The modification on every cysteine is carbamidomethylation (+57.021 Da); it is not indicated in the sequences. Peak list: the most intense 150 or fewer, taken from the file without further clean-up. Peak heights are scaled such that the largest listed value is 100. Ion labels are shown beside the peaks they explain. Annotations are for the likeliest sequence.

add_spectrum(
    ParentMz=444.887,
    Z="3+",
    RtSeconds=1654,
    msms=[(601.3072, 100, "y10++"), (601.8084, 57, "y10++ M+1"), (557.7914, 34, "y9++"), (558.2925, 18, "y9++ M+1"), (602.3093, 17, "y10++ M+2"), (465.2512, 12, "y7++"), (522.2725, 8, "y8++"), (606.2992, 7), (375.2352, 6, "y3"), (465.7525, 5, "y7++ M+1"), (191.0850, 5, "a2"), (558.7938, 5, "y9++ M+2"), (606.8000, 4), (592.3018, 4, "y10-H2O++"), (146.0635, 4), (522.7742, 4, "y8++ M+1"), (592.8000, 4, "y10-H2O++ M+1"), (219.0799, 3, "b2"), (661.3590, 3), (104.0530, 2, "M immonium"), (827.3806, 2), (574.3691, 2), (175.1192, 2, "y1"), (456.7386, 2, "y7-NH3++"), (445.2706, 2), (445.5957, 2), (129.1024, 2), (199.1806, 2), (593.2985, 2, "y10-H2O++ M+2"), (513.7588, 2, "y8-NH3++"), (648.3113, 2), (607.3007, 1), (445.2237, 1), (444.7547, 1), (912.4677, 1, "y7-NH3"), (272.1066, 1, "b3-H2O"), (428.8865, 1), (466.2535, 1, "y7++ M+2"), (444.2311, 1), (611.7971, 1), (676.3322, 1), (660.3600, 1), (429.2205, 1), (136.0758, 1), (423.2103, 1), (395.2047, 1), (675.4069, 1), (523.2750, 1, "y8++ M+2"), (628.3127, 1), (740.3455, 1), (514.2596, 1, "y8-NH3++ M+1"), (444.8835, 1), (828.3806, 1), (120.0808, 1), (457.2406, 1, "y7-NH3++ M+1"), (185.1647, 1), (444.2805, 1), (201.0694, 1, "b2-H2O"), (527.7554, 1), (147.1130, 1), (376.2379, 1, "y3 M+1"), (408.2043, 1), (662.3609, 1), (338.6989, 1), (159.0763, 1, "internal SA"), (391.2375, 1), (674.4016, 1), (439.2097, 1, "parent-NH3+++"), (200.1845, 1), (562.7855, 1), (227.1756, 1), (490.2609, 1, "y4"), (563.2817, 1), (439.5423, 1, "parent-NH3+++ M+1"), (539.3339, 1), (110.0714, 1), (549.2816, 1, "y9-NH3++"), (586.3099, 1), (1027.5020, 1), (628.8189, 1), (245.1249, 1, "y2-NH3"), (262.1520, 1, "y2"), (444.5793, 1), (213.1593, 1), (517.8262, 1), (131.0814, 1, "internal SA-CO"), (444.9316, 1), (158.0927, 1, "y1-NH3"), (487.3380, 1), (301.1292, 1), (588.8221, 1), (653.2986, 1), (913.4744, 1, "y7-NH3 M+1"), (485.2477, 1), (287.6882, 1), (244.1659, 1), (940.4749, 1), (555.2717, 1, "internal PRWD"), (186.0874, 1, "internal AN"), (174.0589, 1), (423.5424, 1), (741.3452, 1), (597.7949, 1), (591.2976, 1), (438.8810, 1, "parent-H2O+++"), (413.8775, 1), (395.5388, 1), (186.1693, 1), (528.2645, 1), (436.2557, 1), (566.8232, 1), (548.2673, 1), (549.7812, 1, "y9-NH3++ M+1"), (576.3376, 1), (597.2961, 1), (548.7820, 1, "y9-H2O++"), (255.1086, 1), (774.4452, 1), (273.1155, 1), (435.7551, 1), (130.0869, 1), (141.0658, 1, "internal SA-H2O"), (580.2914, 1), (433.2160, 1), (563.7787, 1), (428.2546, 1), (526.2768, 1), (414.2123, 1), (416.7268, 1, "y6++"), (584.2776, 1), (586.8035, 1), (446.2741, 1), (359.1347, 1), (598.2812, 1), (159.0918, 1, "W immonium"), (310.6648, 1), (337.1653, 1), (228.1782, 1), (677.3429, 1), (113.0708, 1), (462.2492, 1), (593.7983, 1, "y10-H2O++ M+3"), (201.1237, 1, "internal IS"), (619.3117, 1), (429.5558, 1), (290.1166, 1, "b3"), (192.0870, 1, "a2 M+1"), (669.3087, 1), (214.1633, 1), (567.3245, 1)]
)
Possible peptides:
1) MSANPRWDISR	very high, 99%
Backbone bonds with an ion: 9 of 10
Order not shown by the fragments: R6-W7

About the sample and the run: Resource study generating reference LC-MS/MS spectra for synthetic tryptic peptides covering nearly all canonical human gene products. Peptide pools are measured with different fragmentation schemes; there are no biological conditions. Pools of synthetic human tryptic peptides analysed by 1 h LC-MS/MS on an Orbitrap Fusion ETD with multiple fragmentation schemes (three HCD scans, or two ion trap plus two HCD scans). Sample details: run type: standard. Fragmented using HCD. Sample: chemically synthesised peptides.